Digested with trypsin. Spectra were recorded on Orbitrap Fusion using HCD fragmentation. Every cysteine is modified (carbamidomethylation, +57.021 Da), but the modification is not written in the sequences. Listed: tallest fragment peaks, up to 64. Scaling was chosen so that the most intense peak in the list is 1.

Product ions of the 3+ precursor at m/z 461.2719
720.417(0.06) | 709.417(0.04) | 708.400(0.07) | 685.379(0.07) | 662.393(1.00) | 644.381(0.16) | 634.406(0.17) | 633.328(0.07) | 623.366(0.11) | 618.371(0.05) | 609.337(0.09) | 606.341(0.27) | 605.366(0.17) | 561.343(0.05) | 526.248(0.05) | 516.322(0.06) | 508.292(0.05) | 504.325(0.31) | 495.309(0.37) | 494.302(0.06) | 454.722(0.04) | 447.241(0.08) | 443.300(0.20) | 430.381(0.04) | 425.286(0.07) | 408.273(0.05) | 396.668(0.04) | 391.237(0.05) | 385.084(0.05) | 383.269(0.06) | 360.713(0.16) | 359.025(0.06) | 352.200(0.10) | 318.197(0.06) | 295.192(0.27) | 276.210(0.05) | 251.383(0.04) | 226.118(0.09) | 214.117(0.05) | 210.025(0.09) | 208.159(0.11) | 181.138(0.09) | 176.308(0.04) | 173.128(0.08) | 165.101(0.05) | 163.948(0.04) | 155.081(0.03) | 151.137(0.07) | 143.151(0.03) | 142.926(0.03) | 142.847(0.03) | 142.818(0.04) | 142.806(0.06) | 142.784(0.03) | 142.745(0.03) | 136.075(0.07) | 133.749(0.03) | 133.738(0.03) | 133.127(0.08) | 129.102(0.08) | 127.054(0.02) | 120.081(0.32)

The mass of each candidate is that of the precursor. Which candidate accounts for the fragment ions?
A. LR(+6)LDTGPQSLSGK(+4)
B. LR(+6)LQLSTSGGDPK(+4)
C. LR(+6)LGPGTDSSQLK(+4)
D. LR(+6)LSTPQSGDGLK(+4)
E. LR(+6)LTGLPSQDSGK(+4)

Candidate A: LR(+6)LDTGPQSLSGK(+4). The number of matched b and y ions is 12 for A, 2 for B, 2 for C, 2 for D and 4 for E.

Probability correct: 99%
Interpreted peaks: 151.14 (y1), 208.16 (y2), 295.19 (y3), 408.27 (y4), 495.31 (y5), 623.37 (y6), 720.42 (y7), 360.71 (y7++), 276.21 (b2), 504.33 (b4), 605.37 (b5), 662.39 (b6), 133.13 (y1-H2O), 606.34 (y6-NH3), 352.20 (y7-NH3++), 644.38 (b6-H2O), 155.08 (GP internal), 226.12 (PQ internal), 391.24 (R(+6)LD internal)